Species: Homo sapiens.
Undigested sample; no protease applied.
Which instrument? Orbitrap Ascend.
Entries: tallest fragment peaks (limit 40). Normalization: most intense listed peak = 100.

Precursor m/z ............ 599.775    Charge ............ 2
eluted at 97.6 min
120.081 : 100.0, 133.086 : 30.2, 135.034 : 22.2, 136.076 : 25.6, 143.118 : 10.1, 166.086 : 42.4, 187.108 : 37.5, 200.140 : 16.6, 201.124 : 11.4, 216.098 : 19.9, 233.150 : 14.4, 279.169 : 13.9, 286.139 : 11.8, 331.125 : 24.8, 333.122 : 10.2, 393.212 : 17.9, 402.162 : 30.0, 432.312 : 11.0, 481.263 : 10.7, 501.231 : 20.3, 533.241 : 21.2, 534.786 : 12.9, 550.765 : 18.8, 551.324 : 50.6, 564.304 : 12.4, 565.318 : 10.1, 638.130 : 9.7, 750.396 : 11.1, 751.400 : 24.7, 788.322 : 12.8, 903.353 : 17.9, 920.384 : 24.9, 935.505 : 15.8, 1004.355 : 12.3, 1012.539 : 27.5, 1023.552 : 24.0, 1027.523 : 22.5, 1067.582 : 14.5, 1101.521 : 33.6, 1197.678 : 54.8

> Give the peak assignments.
y1 +F (166.086), y2 +L (279.169), y3 +N (393.212), b2 +SQ (216.098), b3 +D (331.125), b4 +A (402.162), b5 +V (501.231), b9 (920.384), b8-H2O (788.322), b9-NH3 (903.353), int. DAV (286.139), int. SMN (333.122), F immonium (120.081)

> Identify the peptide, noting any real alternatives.
SQDAVSSMNLF
P(correct): 99%

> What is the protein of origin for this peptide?
Poly(U)-binding-splicing factor PUF60 (PUF60, Q9UHX1), residues 280 to 290.

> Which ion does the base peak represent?
For m/z 120.081, the assignment is F immonium: the immonium ion of phenylalanine.

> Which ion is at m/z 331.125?
The peak at m/z 331.125 comes from b3, that is, the first 3 residues (SQD), charge 1+.

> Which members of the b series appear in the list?
b2, b3, b4, b5 and b9.